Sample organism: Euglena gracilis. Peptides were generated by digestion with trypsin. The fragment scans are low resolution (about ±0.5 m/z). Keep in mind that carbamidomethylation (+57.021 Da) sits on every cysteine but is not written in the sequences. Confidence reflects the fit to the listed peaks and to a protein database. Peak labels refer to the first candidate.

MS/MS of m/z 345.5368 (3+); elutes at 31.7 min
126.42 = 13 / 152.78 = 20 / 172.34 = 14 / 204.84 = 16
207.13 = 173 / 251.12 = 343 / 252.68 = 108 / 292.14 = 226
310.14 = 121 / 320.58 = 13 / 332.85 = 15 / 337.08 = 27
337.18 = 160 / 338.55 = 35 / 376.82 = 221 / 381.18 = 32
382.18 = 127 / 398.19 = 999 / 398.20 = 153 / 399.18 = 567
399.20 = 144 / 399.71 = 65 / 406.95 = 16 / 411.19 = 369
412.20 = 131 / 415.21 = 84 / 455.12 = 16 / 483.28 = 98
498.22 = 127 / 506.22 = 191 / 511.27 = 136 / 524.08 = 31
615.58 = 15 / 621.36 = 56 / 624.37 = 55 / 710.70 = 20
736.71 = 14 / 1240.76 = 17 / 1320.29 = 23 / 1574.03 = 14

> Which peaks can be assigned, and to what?
310.14: y2, 411.19: y3, 524.08: y4, 251.12: b2, 398.19: b3, 511.27: b4, 624.37: b5, 292.14: y2-H2O, 506.22: y4-H2O, 381.18: b3-NH3, 483.28: a4, 412.20: y3 M+1

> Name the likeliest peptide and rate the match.
- IHFILTYK: 0.99

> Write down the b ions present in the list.
b2, b3, b4 and b5.

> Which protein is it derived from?
Calreticulin (Q9ZNY3), residues 140 to 147.

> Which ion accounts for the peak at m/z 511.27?
Assignment for m/z 511.27: b4, i.e. the first 4 residues (IHFI), charge 1+.

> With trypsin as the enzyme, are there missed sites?
No, none.